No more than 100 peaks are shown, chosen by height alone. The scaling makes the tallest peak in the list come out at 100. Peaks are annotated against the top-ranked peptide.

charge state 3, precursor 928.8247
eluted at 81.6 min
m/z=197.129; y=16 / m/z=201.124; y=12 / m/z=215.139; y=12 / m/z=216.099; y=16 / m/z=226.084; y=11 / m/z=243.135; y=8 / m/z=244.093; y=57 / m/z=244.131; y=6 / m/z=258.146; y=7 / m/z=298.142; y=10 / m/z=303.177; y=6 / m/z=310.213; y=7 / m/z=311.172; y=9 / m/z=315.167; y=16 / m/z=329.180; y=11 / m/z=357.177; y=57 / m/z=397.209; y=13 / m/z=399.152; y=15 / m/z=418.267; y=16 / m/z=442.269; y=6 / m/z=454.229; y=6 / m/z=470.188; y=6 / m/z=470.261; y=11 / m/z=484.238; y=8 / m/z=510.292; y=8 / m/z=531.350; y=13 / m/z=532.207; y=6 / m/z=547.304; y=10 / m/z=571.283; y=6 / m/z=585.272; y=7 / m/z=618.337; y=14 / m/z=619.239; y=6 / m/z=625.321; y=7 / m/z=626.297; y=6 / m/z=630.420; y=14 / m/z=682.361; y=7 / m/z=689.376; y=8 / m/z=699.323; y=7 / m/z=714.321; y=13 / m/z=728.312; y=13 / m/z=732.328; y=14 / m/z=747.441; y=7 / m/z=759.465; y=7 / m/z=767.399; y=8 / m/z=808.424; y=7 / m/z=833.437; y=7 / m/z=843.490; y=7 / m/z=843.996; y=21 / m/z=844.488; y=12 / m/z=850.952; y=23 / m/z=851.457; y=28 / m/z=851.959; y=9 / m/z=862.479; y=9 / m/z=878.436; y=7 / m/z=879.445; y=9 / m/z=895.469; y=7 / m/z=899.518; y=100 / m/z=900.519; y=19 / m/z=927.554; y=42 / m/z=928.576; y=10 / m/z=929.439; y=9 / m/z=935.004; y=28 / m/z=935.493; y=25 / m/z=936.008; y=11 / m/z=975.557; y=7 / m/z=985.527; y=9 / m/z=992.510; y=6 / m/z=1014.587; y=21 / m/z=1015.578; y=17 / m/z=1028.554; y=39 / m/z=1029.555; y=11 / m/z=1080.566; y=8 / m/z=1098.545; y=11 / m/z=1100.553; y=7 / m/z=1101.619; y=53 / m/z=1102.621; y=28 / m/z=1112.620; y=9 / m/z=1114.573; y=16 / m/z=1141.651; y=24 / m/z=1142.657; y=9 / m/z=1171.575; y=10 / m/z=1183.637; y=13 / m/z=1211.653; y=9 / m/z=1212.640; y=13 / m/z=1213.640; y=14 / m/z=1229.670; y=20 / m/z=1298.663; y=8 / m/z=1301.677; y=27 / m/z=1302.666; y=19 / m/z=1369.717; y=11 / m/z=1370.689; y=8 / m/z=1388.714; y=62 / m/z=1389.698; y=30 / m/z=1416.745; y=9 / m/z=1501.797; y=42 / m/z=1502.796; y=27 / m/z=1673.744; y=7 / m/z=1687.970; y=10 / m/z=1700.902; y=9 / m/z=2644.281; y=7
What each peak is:
- 418.267: y4
- 531.350: y5 +I
- 630.420: y6 +V
- 759.465: y7 +E
- 1014.587: y10 +SPA
- 1101.619: y11 +S
- 1229.670: y12 +Q
- 201.124: b2 +LS
- 732.328: b7
- 1098.545: b11
- 1211.653: b12 +L
- 1369.717: b14 +GT
- 1212.640: y12-NH3
- 298.142: b3-H2O
- 454.229: b5-H2O
- 714.321: b7-H2O
- 1183.637: a12
- 1102.621: y11 M+1
- 1213.640: y12-NH3 M+1
Best match: LSN(+0.98)GVEMPVIGLGTWQSSPAEVITAVK
How sure: leaning, 70%

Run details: The digestion used trypsin. Frag. method: HCD.